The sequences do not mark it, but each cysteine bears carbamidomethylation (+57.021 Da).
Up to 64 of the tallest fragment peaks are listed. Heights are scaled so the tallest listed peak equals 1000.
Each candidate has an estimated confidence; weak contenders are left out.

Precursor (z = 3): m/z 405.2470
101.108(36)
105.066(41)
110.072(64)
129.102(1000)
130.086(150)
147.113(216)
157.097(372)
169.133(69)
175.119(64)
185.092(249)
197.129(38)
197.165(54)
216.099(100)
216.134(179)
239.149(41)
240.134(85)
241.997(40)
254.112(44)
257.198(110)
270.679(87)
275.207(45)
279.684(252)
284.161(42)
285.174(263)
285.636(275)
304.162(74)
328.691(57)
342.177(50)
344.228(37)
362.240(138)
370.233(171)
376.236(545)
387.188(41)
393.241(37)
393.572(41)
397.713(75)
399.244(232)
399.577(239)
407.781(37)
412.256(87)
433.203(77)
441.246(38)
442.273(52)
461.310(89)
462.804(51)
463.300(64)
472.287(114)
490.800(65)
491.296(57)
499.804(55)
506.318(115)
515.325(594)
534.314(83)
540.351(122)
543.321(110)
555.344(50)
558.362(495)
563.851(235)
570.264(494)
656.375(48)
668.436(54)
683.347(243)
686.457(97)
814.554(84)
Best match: SPSQKKPVSKK
Est. probability: 0.99
Other contenders: none
Calculated monoisotopic mass: 1212.7190 Da; Precursor mass error: +0.1 ppm; Explained intensity: 72%; From protein: Core histone macro-H2A.1 (MACROH2A1, O75367); Position in protein: 138-148; Taxon: Homo sapiens; Neutral mass: 1212.719 Da; Stretches of unproven order: S3-Q4
Marked peaks: imm(K) (101.11); y1-H2O (129.10); y1-NH3 (130.09); y1 (147.11); a2 (157.10); int. PV-CO (169.13); b2 (185.09); int. PV (197.13); int. SQ (216.10); int. SK (216.13); b3-H2O (254.11); y2-H2O (257.20); y5-H2O++ (270.68); y2 (275.21); y5++ (279.68); int. PVS (284.16); b6++ (328.69); y3-H2O (344.23); y3 (362.24); y10+++ (376.24); precursor-H2O+++ (399.24); precursor-NH3+++ (399.58); y7++ (407.78); int. KPVS (412.26); int. PSQK (441.25); y4 (461.31); y8-H2O++ (462.80); y8-NH3++ (463.30); int. SQKK (472.29); y9-H2O++ (506.32); y9++ (515.33); b10++ (534.31); y5-H2O (540.35); y10-NH3++ (555.34); y5 (558.36); y10++ (563.85); b6 (656.38); y6 (686.46); y7 (814.55)

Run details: Derived from Homo sapiens. Recorded for this sample: strain: HCC1937; material: cells; extract: HLA class I bound peptides (immunoprecipitation); method: Q Exactive. Note that fragmentation was by HCD.